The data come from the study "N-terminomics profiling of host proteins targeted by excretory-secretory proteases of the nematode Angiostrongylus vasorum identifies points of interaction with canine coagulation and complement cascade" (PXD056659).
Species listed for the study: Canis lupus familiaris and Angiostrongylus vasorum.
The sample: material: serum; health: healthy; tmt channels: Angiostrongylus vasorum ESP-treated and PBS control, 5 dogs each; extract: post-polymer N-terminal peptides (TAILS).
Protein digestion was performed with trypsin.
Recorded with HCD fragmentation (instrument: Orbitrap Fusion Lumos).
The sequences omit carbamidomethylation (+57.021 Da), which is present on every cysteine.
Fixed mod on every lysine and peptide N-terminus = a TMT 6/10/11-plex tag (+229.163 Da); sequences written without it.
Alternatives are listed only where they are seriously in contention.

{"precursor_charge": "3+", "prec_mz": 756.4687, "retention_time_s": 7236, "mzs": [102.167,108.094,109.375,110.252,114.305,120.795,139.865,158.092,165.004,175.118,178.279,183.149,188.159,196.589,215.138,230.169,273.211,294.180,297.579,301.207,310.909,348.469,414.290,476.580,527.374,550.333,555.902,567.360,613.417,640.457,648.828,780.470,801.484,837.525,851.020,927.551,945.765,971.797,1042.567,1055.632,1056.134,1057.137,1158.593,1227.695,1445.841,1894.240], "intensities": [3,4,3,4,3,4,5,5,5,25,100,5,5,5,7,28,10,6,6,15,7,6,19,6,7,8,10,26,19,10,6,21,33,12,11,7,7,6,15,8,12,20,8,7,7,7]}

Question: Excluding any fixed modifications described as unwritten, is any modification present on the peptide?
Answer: No modifications to list.

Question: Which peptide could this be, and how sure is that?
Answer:
  ALLLLKDFDNVPPVVR [0.99]

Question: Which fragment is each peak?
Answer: y(1) +R at 175.118, y(5) at 567.360, y(7) +NV at 780.470, y(9) +FD at 1042.567, y(14)^2 at 927.551, b(1) +A at 301.207, b(2) +L at 414.290, b(3) +L at 527.374, b(4) +L at 640.457, b(6)^2 +LK at 555.902, b(7)^2 +D at 613.417, b(10)^2 +FDN at 801.484, b(11)^2 +V at 851.020, y(1)-17 at 158.092, y(5)-17 at 550.333, a(1) at 273.211, internal VPP at 294.180, tag ion at 230.169